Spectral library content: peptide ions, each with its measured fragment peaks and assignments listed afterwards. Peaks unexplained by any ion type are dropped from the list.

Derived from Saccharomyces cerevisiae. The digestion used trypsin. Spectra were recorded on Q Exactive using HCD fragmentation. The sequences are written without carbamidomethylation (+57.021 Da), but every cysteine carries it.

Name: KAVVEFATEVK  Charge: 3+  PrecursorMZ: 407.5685
102.056|0.30 "imm. E"
120.081|1.00 "imm. F"
129.103|0.25 "y1-18"
130.087|0.11 "y1-17"
147.113|0.29 "y1"
246.182|0.18 "y2"
299.207|0.11 "b3"
302.135|0.05 "int. ATE"
357.214|0.07 "y3-18"
398.277|0.22 "b4"
476.271|0.25 "y4"
527.320|0.21 "b5"
529.296|0.05 "y5-18"
547.310|0.25 "y5"
674.392|0.10 "b6"
694.375|0.10 "y6"
Confidence: 99%